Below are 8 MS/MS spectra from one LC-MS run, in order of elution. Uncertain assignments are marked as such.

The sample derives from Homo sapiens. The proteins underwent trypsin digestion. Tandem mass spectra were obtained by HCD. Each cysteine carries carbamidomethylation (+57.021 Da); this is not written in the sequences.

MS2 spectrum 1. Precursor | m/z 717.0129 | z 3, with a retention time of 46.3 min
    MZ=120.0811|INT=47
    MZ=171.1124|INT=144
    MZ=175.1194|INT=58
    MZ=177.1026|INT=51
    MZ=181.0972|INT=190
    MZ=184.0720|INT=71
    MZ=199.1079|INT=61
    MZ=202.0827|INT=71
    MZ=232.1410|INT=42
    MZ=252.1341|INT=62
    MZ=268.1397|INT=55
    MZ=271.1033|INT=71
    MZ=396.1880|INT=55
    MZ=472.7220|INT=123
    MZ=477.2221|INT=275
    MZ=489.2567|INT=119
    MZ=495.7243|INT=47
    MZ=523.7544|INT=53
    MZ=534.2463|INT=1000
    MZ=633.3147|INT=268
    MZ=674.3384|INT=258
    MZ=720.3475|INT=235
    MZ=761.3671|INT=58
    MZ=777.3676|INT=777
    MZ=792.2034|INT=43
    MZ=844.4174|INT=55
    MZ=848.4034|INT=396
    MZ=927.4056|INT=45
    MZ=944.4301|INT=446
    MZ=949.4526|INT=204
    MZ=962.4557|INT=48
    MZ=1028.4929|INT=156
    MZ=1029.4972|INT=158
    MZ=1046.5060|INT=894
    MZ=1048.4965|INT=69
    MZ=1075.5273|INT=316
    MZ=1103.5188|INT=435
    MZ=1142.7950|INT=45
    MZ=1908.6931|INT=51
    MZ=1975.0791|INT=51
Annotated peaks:
* 175.1194 = y_1
* 232.1410 = y_2
* 477.2221 = y_5
* 534.2463 = y_6
* 633.3147 = y_7
* 720.3475 = y_8
* 777.3676 = y_9
* 848.4034 = y_10
* 949.4526 = y_11
* 1046.5060 = y_12
* 523.7544 = y_12++
* 495.7243 = b_9++
* 1103.5188 = b_10
* 1028.4929 = y_12-H2O
* 1075.5273 = a_10
* 171.1124 = internal PT-CO
* 181.0972 = internal PT-H2O
* 184.0720 = internal SN-H2O
* 199.1079 = internal PT
* 202.0827 = internal SN
* 120.0811 = immonium F
* 1029.4972 = y_12-H2O M+1
Plausible peptides:
- (+42.01)-NRGFGQSNSLPTAGSVGGGMGR - 99%

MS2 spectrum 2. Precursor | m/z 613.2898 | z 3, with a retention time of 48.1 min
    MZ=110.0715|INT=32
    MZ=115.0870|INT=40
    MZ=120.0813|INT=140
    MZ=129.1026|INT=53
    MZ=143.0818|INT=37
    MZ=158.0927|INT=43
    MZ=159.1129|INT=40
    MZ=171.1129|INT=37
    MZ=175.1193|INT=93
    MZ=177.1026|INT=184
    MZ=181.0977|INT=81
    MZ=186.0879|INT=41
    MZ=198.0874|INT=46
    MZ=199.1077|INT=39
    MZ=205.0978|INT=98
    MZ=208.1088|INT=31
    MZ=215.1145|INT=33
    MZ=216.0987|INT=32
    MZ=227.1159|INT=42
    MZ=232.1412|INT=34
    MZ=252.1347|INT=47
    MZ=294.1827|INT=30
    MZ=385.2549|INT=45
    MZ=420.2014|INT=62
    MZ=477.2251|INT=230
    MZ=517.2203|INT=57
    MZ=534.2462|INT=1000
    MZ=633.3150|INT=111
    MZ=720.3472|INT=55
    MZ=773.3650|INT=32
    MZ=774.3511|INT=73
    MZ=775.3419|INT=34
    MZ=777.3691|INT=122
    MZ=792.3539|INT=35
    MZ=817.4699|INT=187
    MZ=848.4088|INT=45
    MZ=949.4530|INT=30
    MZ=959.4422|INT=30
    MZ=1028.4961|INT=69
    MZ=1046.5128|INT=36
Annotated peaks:
* 175.1193 = y_1
* 232.1412 = y_2
* 420.2014 = y_4
* 477.2251 = y_5
* 534.2462 = y_6
* 633.3150 = y_7
* 720.3472 = y_8
* 777.3691 = y_9
* 848.4088 = y_10
* 949.4530 = y_11
* 1046.5128 = y_12
* 205.0978 = b_2
* 792.3539 = b_8
* 158.0927 = y_1-NH3
* 215.1145 = y_2-NH3
* 517.2203 = y_6-NH3
* 1028.4961 = y_12-H2O
* 177.1026 = a_2
* 171.1129 = internal PT-CO
* 181.0977 = internal PT-H2O
* 186.0879 = internal GQ
* 198.0874 = internal QS-H2O
* 199.1077 = internal PT
* 216.0987 = internal QS
* 120.0813 = immonium F
Plausible peptides:
- GFGQSN(+0.98)SLPTAGSVGGGMGR - 65%
- GFGQ(+0.98)SNSLPTAGSVGGGMGR - 30%

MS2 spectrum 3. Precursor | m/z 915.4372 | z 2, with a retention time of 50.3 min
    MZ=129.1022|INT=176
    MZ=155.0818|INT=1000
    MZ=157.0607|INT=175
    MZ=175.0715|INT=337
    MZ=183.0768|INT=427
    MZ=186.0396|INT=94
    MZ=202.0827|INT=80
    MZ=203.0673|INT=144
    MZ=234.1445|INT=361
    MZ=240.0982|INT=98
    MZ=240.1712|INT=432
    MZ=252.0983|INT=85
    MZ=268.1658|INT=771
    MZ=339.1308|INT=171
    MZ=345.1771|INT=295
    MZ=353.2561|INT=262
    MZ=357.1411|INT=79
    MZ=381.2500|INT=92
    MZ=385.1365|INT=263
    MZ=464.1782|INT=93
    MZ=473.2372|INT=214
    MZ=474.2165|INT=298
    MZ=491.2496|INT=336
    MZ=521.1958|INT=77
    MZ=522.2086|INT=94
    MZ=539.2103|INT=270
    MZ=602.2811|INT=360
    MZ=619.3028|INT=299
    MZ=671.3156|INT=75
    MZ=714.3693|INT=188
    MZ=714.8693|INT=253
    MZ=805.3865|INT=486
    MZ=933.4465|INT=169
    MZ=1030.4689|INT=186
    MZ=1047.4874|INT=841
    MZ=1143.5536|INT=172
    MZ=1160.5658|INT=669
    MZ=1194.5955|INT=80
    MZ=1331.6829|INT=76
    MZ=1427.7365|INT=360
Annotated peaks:
* 234.1445 = y_2
* 491.2496 = y_4
* 619.3028 = y_5
* 805.3865 = y_6
* 933.4465 = y_7
* 1047.4874 = y_8
* 1160.5658 = y_9
* 1427.7365 = y_12
* 714.3693 = y_12++
* 129.1022 = y_1-H2O
* 345.1771 = y_3-H2O
* 473.2372 = y_4-H2O
* 474.2165 = y_4-NH3
* 602.2811 = y_5-NH3
* 1030.4689 = y_8-NH3
* 1143.5536 = y_9-NH3
* 183.0768 = b_2-H2O
* 385.1365 = b_4-H2O
* 539.2103 = b_6-H2O
* 155.0818 = internal PG
* 175.0715 = internal N(+0.98)S-CO
* 203.0673 = internal N(+0.98)S
* 268.1658 = internal PGI
* 357.1411 = internal N(+0.98)SPG
* 381.2500 = internal PGII
* 714.8693 = y_12++ M+1
Plausible peptides:
- EAN(+0.98)SPGIINQWQQESK - 99%

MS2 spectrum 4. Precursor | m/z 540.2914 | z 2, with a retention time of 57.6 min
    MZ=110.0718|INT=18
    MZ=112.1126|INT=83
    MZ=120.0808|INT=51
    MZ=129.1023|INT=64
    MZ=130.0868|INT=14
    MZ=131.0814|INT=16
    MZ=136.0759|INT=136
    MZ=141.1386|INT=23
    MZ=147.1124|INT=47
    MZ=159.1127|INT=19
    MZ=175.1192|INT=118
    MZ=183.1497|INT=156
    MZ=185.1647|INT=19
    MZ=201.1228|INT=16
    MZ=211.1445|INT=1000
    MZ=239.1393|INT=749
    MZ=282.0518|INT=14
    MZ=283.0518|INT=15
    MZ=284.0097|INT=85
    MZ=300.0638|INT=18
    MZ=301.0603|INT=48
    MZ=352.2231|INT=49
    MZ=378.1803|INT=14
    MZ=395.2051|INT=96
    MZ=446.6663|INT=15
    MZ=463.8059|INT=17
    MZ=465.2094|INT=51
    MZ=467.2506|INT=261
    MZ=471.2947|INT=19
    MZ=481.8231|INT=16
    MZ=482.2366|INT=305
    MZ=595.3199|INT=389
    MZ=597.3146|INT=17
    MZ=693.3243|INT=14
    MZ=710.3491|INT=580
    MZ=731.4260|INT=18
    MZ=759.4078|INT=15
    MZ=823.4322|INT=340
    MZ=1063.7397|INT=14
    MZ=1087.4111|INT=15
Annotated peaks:
* 175.1192 = y_1
* 395.2051 = y_3
* 482.2366 = y_4
* 595.3199 = y_5
* 710.3491 = y_6
* 823.4322 = y_7
* 378.1803 = y_3-NH3
* 465.2094 = y_4-NH3
* 693.3243 = y_6-NH3
* 239.1393 = b_2-H2O
* 352.2231 = b_3-H2O
* 467.2506 = b_4-H2O
* 201.1228 = internal IS
* 136.0759 = immonium Y
Plausible peptides:
- (+42.01)-TLLDISGYR - 99%

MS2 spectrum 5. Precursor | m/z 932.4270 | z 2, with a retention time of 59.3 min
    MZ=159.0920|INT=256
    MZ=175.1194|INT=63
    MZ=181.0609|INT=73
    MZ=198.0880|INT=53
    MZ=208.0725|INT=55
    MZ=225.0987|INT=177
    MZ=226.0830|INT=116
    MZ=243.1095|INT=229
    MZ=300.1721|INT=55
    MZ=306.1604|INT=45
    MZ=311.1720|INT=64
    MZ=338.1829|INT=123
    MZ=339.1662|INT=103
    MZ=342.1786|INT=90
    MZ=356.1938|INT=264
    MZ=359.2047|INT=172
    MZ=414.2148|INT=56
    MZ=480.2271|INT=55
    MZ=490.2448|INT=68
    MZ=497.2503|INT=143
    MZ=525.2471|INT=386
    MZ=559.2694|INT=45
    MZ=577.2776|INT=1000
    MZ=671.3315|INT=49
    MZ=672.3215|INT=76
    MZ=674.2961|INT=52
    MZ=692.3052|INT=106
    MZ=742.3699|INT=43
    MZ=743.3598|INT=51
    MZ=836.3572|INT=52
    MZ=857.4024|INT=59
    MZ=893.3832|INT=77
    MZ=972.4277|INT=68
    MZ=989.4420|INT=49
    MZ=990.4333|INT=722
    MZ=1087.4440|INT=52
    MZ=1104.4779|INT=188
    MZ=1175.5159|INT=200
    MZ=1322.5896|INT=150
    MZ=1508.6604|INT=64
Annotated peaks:
* 175.1194 = y_1
* 359.2047 = y_3
* 490.2448 = y_4
* 577.2776 = y_5
* 692.3052 = y_6
* 836.3572 = y_8
* 893.3832 = y_9
* 990.4333 = y_10
* 1104.4779 = y_11
* 1175.5159 = y_12
* 1322.5896 = y_13
* 1508.6604 = y_14
* 243.1095 = b_2
* 356.1938 = b_3
* 342.1786 = y_3-NH3
* 559.2694 = y_5-H2O
* 674.2961 = y_6-H2O
* 972.4277 = y_10-H2O
* 1087.4440 = y_11-NH3
* 225.0987 = b_2-H2O
* 226.0830 = b_2-NH3
* 338.1829 = b_3-H2O
* 339.1662 = b_3-NH3
* 525.2471 = b_4-NH3
* 671.3315 = b_5-H2O
* 672.3215 = b_5-NH3
* 742.3699 = b_6-H2O
* 743.3598 = b_6-NH3
* 857.4024 = b_7-NH3
* 300.1721 = internal LW
* 414.2148 = internal NLW
* 159.0920 = immonium W
Plausible peptides:
- QNLWFANPGGSN(+0.98)SMPSR - 99%

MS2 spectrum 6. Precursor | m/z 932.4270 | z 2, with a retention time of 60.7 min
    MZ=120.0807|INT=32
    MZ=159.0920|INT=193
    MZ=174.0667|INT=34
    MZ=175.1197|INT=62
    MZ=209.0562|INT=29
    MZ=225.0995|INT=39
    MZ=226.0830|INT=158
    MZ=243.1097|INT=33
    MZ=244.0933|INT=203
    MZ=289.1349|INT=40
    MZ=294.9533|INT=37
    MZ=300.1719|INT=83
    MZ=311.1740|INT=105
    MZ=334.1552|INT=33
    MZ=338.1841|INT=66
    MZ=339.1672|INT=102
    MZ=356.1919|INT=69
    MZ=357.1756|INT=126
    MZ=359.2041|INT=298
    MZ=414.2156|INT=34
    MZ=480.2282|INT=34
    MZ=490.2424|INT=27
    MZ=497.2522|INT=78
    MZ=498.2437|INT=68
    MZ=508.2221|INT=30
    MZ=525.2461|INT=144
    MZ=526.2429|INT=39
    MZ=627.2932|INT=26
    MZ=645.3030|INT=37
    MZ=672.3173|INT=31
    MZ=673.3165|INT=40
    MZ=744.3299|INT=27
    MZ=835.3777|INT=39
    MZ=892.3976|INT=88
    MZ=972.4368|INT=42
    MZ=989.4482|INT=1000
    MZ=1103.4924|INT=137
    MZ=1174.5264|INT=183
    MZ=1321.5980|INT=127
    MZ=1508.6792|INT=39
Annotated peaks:
* 175.1197 = y_1
* 359.2041 = y_3
* 490.2424 = y_4
* 835.3777 = y_8
* 892.3976 = y_9
* 989.4482 = y_10
* 1103.4924 = y_11
* 1174.5264 = y_12
* 1321.5980 = y_13
* 244.0933 = b_2
* 357.1756 = b_3
* 673.3165 = y_6-H2O
* 226.0830 = b_2-H2O
* 339.1672 = b_3-H2O
* 525.2461 = b_4-H2O
* 672.3173 = b_5-H2O
* 744.3299 = b_6-NH3
* 300.1719 = internal LW
* 334.1552 = internal WF
* 414.2156 = internal NLW
* 120.0807 = immonium F
* 159.0920 = immonium W
Plausible peptides:
- Q(+0.98)NLWFANPGGSNSMPSR - 80%
- QN(+0.98)LWFANPGGSNSMPSR - 10%
- QNLWFANPGGSNSMPSR with an M+1 precursor - 5%

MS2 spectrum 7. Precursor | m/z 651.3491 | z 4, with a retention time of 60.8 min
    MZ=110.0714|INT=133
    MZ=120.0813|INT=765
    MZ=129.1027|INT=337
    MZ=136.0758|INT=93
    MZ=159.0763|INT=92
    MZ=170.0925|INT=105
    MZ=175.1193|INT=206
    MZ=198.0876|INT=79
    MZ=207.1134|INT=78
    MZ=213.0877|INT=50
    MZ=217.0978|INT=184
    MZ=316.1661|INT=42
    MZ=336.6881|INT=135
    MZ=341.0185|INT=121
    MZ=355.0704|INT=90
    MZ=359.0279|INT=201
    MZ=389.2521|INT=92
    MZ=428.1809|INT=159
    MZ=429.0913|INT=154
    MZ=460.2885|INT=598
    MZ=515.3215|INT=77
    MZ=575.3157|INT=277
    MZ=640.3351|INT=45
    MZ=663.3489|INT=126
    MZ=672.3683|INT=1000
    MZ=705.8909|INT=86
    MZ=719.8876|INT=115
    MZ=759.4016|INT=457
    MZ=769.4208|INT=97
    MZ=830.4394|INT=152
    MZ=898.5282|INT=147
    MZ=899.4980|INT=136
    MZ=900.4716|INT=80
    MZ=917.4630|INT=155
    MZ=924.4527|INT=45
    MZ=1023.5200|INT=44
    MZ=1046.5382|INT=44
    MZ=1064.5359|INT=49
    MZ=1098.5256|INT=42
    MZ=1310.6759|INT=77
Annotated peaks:
* 175.1193 = y_1
* 389.2521 = y_3
* 460.2885 = y_4
* 575.3157 = y_5
* 672.3683 = y_6
* 336.6881 = y_6++
* 759.4016 = y_7
* 830.4394 = y_8
* 917.4630 = y_9
* 1064.5359 = y_10
* 515.3215 = b_5
* 663.3489 = b_12++
* 719.8876 = b_13++
* 769.4208 = b_14++
* 1046.5382 = y_10-H2O
* 159.0763 = internal SA
* 213.0877 = internal PD
* 428.1809 = internal PSQD
* 640.3351 = internal PSQDLV
* 110.0714 = immonium H
* 120.0813 = immonium F
Plausible peptides:
- KVTSVVFHPSQDLVFSASPDATIR with an M+1 precursor - 90%

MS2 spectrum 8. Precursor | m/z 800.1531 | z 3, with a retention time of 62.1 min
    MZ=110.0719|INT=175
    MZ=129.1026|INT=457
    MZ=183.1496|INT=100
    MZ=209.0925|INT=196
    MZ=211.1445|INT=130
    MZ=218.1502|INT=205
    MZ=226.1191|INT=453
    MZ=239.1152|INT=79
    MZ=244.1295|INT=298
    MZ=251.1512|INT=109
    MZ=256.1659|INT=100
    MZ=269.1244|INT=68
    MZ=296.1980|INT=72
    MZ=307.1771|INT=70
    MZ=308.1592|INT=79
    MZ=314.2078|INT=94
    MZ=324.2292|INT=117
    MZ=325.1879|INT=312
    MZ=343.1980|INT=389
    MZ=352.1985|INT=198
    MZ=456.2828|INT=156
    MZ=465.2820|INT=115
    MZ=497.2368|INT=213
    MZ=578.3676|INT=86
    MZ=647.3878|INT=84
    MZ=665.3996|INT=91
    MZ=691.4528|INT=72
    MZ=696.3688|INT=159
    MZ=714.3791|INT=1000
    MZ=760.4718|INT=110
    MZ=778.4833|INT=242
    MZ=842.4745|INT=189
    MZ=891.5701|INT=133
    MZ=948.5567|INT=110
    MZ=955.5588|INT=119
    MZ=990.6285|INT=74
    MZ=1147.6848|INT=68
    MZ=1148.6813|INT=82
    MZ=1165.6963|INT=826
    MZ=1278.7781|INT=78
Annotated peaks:
* 218.1502 = y_2
* 714.3791 = y_7
* 842.4745 = y_8
* 955.5588 = y_9
* 1165.6963 = y_11
* 1278.7781 = y_12
* 244.1295 = b_2
* 343.1980 = b_3
* 456.2828 = b_4
* 891.5701 = b_16++
* 129.1026 = y_1-H2O
* 696.3688 = y_7-H2O
* 1147.6848 = y_11-H2O
* 226.1191 = b_2-H2O
* 325.1879 = b_3-H2O
* 183.1496 = internal LP-CO
* 211.1445 = internal LP
* 239.1152 = internal TH
* 251.1512 = internal HL
* 269.1244 = internal PGN
* 296.1980 = internal ISL-H2O
* 314.2078 = internal ISL
* 324.2292 = internal LPL
* 352.1985 = internal LTH
* 465.2820 = internal LLTH
* 497.2368 = internal PGNLD
* 110.0719 = immonium H
* 1148.6813 = y_11-H2O M+1
Plausible peptides:
- DKVISLLLTHLPLLKPGNLDAK - 90%